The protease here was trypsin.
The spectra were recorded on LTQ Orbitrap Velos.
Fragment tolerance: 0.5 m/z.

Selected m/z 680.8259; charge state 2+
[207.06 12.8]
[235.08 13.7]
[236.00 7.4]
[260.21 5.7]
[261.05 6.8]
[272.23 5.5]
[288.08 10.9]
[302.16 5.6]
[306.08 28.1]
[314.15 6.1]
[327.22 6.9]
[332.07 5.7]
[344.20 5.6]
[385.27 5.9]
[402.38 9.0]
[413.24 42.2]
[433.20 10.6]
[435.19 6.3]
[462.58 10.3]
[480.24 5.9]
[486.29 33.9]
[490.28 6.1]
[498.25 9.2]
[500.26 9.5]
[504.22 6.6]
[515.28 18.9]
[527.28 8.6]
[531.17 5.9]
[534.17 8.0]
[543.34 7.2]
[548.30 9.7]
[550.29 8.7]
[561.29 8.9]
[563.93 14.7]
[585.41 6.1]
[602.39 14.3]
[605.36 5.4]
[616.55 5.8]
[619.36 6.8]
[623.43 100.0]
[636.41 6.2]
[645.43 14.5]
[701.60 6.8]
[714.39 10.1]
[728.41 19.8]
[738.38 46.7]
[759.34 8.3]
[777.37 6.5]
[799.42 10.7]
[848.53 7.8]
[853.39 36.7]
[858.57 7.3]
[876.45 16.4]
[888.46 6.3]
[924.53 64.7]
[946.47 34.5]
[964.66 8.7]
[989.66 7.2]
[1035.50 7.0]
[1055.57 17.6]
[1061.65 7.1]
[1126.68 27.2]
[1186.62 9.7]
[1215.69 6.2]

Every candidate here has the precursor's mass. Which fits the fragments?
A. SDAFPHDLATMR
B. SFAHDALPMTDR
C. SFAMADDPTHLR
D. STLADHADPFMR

C, SFAMADDPTHLR. A count of matched b and y ions gives 4 for A, 8 for B, 12 for C and 5 for D.

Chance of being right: 99%
Annotated peaks:
623.43 y5
853.39 y7
924.53 y8
1055.57 y9
1126.68 y10
563.93 y10++
235.08 b2
306.08 b3
1186.62 b11
490.28 b5-H2O
207.06 a2
480.24 a5
288.08 y2 or b3-H2O
738.38 y6 or b7